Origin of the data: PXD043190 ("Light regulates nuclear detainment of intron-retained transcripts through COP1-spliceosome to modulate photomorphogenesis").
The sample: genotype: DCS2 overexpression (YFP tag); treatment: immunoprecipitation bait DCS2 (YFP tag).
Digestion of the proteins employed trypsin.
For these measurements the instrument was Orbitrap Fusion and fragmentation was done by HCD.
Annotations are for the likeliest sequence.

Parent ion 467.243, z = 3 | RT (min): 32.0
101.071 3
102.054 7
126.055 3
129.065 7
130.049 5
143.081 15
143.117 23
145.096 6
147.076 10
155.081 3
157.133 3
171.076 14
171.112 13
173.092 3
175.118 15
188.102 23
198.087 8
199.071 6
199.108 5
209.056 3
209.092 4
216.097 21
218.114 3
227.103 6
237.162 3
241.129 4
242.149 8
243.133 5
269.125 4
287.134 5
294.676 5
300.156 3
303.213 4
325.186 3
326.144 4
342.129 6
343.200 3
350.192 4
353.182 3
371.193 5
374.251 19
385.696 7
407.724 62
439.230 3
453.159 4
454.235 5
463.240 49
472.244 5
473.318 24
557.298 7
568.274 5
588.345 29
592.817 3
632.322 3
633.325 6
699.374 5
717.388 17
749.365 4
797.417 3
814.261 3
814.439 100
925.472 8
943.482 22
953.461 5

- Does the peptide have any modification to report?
  None.

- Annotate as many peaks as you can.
  175.118 y1
303.213 y2
374.251 y3
473.318 y4
237.162 y4++
588.345 y5
294.676 y5++
717.388 y6
814.439 y7
407.724 y7++
943.482 y8
472.244 y8++
557.298 y10++
592.817 y11++
216.097 b2
287.134 b3
699.374 y6-H2O
350.192 y6-H2O++
797.417 y7-NH3
925.472 y8-H2O
463.240 y8-H2O++
198.087 b2-H2O
199.071 b2-NH3
269.125 b3-H2O
326.144 b4-H2O
439.230 b5-H2O
568.274 b6-H2O
188.102 a2
101.071 int AG-CO
129.065 int AG
143.117 int GI-CO
145.096 int TA-CO
155.081 int TA-H2O
171.112 int GI
173.092 int TA
199.108 int EP-CO
209.092 int EP-H2O
227.103 int EP
242.149 int AGI
243.133 int IE
300.156 int GIE
342.129 int PED
343.200 int TAGI
371.193 int AGIE
102.054 immonium E

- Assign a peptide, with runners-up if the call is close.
  1. NTAGIEPEDVAKR (99%)

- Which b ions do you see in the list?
  b2 and b3.